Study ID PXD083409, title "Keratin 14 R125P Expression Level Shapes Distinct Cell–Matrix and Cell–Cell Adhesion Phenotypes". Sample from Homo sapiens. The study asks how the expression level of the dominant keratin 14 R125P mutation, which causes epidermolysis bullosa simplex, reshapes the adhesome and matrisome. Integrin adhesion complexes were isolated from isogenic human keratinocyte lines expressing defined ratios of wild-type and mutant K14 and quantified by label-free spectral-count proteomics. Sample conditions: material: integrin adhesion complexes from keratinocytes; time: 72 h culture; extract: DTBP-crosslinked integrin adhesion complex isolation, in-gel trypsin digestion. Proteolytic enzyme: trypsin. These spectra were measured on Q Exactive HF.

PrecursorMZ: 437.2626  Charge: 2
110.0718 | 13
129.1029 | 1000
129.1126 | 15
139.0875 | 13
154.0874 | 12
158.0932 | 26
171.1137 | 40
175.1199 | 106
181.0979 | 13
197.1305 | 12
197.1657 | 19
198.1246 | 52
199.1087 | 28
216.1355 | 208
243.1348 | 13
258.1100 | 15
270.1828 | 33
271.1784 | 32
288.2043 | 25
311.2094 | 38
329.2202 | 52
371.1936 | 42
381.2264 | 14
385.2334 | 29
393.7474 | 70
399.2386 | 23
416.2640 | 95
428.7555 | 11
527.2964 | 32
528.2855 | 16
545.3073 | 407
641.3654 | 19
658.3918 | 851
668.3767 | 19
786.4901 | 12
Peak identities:
ion	m/z
y1 +R	175.1199
y2 +I	288.2043
y3 +Q	416.2640
y4 +E	545.3073
y5 +I	658.3918
y6 +K	786.4901
y6 2+	393.7474
b2 +SK	216.1355
b3 +I	329.2202
y1-NH3	158.0932
y2-NH3	271.1784
y3-NH3	399.2386
y4-H2O	527.2964
y4-NH3	528.2855
y5-NH3	641.3654
y6-NH3 2+	385.2334
b2-H2O	198.1246
b2-NH3	199.1087
b3-H2O	311.2094
internal IE	243.1348
internal EQ	258.1100
internal IEQ	371.1936
immonium R	129.1126
Suggested sequence: SKIEQIR, very strong
PTMs: none
Theoretical neutral mass: 872.5080 Da
Explained intensity: 65%
Backbone bonds with an ion: 6 of 6
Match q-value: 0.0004
Protein: Laminin subunit beta-3 (LAMB3, Q13751)
Taxon: Homo sapiens
Residues whose order the peaks leave open: none